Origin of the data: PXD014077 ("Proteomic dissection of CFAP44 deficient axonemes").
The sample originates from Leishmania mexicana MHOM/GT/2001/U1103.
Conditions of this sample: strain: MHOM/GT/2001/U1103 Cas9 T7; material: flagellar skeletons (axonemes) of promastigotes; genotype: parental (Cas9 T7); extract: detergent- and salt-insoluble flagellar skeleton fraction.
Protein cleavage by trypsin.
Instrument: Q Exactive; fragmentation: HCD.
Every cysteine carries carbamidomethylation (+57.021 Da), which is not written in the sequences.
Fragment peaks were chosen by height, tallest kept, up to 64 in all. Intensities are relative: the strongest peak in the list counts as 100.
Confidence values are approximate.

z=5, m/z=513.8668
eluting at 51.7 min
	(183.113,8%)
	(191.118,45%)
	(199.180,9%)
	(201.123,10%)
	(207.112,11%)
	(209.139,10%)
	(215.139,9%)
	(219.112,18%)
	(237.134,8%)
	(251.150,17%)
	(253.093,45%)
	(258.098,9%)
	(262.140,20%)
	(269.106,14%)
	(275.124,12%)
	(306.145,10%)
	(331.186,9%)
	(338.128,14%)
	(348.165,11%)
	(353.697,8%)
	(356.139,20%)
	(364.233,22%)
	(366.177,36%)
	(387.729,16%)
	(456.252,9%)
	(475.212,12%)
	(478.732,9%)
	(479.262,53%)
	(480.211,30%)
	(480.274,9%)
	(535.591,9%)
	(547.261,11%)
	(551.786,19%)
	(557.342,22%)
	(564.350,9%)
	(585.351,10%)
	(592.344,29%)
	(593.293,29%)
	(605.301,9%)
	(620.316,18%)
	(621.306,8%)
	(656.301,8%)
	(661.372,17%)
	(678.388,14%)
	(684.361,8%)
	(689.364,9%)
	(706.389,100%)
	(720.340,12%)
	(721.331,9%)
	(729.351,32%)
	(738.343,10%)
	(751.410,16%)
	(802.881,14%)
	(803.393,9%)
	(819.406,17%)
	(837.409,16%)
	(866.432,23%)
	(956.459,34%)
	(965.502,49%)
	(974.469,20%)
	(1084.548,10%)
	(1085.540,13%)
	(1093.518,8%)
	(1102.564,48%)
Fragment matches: y2 +DK (262.14); y6 (751.41); y7 +D (866.43); y8 +V (965.50); y9 +H (1102.56); y9++ (551.79); y10++ +H (620.32); y12++ +SM (729.35); y13++ +F (802.88); y13+++ (535.59); b3 +ILH (364.23); b4 +D (479.26); b5 +L (592.34); b6 +N (706.39); b6++ (353.70); y9-H2O (1084.55); y9-NH3 (1085.54); y12-H2O++ (720.34); b6-NH3 (689.36); a2 (199.18); a5 (564.35); a6 (678.39); int. AF-CO (191.12); int. HV-CO (209.14); int. AF (219.11); int. HV (237.13); int. LH (251.15); int. HD (253.09); int. MH (269.11); int. HH (275.12); int. AFS (306.15); int. SMH-H2O (338.13); int. SMH (356.14); int. LHD (366.18)
Match: ILHDLNIAAFSMHHVDRYGIDK
Match confidence: 0.99
Molecular formula: C115H177N33O32S
Monoisotopic mass: 2564.2958 Da
Explained intensity: 66%
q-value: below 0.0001
Protein's organism: Leishmania mexicana
Measured neutral mass: 2564.298 Da
Order not shown by the fragments: I1-H3, I7-A9, S11-M12, R17-I20, D21-K22